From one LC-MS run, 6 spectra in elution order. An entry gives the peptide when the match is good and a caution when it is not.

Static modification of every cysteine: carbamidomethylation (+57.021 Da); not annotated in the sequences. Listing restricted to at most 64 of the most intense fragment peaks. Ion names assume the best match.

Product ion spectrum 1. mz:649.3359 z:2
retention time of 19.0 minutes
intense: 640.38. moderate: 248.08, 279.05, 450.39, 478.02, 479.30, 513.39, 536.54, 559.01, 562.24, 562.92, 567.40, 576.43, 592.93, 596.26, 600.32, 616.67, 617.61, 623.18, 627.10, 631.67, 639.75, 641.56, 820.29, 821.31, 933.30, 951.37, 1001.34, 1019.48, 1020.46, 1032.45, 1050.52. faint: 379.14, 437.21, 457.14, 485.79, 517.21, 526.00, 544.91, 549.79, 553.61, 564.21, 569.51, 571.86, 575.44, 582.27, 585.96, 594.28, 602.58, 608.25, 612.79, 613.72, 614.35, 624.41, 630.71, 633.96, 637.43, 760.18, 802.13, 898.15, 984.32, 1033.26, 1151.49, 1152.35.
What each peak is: no ion series assigned
Top hit: none found

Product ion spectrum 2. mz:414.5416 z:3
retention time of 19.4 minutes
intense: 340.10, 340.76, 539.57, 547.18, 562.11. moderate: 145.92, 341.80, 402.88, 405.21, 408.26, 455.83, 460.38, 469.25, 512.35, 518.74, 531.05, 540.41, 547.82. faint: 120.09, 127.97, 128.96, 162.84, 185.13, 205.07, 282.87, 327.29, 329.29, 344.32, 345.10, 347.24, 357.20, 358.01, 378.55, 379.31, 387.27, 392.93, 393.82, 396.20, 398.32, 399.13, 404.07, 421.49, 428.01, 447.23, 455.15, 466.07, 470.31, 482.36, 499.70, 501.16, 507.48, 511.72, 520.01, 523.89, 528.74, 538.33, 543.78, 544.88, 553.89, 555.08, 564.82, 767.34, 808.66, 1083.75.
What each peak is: no ion series assigned
Top hit: unassigned

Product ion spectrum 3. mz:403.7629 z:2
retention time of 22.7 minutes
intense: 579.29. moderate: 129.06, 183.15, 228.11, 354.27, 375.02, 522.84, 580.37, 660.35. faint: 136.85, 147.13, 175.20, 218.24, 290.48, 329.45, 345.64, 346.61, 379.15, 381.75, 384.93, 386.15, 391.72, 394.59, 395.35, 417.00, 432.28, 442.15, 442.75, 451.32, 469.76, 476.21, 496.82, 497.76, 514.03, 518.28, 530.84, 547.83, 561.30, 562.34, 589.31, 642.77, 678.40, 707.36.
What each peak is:
432.28: y4
579.29: y5 +F
707.36: y6 +K
354.27: y6 2+
228.11: b2 +VK
660.35: b6
129.06: y1-H2O
580.37: y5 13C
Top hit: VKFTLAK
Match confidence: 85%
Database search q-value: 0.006
Taxon: Homo sapiens
Residues whose order the peaks leave open: T4-A6

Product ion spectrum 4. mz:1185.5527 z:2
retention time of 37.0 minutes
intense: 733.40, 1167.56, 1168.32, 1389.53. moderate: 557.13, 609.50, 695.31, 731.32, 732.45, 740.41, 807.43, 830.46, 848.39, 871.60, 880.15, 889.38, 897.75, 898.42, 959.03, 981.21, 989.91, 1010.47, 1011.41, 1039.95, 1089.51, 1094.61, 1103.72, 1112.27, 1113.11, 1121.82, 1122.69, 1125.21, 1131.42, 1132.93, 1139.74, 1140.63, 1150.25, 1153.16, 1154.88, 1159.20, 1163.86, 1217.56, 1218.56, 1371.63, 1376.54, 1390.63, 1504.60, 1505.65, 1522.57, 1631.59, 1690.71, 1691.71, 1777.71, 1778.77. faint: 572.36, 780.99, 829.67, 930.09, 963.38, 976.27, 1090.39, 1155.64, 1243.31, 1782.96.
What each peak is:
848.39: y7
976.27: y8 +Q
1089.51: y9 +L
1217.56: y10 +K
1389.53: y12 +GD
695.31: y12 2+
1504.60: y13 +D
1690.71: y14 +W
1777.71: y15 +S
889.38: y15 2+
989.91: y17 2+ +TV
1039.95: y18 2+ +T
981.21: b8
1522.57: b13
1371.63: y12-H2O
963.38: b8-H2O
1376.54: b12-H2O
1125.21: a10
1090.39: y9 13C
1218.56: y10 13C
1390.63: y12 13C
1505.65: y13 13C
1691.71: y14 13C
1778.77: y15 13C
Top hit: CMTTVSWDGDKLQCVQKGEK
Match confidence: 99%
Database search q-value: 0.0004
Taxon: Homo sapiens
Residues whose order the peaks leave open: C1-M2, T4-V5, G9-D10, C14-K20

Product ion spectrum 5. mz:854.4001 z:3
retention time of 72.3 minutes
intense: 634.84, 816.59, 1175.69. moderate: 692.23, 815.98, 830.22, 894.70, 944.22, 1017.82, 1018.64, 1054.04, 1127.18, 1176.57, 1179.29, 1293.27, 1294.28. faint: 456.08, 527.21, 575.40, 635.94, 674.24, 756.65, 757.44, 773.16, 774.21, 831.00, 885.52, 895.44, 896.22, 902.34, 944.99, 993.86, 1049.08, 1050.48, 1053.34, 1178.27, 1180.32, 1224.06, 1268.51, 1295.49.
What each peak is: no ion series assigned
Top hit: none found

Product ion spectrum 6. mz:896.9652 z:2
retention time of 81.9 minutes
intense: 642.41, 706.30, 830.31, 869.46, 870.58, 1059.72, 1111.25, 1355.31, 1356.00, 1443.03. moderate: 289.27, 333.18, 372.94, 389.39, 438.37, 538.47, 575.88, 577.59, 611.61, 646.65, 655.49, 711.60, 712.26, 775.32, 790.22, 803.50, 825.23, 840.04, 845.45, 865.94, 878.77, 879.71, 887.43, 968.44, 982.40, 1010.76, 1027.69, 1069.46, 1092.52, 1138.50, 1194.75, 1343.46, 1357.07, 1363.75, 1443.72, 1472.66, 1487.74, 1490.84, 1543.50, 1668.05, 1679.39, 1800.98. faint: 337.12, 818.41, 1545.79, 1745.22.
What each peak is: no ion series assigned
Top hit: unassigned

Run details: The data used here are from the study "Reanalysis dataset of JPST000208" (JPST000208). Sample origin: Homo sapiens. Sample details: material: cultured cells; health: colorectal cancer; mixed cell lines: SW480 (non-metastatic) and SW620 (metastatic). Protease: trypsin. The instrument was LTQ Orbitrap Velos. Fragment masses are of low resolution, good to about 0.5 m/z.